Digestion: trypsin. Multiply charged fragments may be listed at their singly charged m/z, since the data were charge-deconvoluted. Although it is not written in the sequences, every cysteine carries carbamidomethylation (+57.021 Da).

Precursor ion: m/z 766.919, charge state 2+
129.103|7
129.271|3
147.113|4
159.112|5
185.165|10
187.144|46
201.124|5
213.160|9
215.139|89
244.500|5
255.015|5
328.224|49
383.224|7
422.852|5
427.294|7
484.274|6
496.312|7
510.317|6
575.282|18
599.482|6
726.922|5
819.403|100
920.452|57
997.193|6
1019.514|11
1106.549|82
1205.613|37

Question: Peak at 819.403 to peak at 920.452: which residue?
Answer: The peaks are 101.049 apart, matching threonine (T) with residue mass 101.048.

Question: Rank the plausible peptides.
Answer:
1) TLLVSVTPFGQENK (firm, 99%)

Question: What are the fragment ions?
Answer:
* 129.103 = y1-H2O
* 147.113 = y1
* 185.165 = internal LV-CO
* 187.144 = a2
* 201.124 = internal VT
* 213.160 = internal LV
* 215.139 = b2
* 328.224 = b3
* 427.294 = b4
* 496.312 = b5-H2O
* 575.282 = y5
* 819.403 = y7
* 920.452 = y8
* 1019.514 = y9
* 1106.549 = y10
* 1205.613 = y11

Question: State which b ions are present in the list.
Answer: b2, b3 and b4.

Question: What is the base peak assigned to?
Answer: Ion: y7. m/z: 819.403. Corresponds to the last 7 residues (PFGQENK), charge 1+.

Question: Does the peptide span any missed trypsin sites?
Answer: There are none.

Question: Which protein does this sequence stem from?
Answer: Uncharacterized protein LOC113505317 isoform X1 (LOC113505317, A0A7E5WSF9, Trichoplusia ni), residues 215 to 228.